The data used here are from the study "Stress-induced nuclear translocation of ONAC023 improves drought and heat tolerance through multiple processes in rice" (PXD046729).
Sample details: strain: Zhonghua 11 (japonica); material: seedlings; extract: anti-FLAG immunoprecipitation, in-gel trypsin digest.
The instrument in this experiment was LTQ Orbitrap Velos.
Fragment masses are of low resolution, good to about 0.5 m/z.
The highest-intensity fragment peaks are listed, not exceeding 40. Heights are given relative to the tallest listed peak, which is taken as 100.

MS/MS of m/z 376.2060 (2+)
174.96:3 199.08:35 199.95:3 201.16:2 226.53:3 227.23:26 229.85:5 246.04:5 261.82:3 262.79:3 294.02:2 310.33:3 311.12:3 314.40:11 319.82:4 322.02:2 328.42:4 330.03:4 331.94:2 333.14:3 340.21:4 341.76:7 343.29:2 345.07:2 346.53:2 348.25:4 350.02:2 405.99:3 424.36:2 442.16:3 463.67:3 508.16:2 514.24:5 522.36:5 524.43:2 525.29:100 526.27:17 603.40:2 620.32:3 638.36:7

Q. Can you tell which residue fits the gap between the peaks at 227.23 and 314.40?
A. The step is 87.17; serine (S) has residue mass 87.03 and matches it.

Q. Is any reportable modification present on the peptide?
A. Yes. Modification(s): oxidation on M7.

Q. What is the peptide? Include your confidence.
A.
- LLSSGKM[Oxidation], probability 0.95

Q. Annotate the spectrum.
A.
199.08 a2
227.23 b2
314.40 b3
525.29 y5
526.27 y5 isotope
620.32 y6-H2O
638.36 y6

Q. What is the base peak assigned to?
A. m/z 525.29 is assigned as y5, that is, the last 5 residues (SSGKM), charge 1+.

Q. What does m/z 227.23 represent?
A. m/z 227.23 is due to b2, that is, the first 2 residues (LL), charge 1+.

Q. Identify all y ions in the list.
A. y5 and y6.

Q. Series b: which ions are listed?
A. b2 and b3.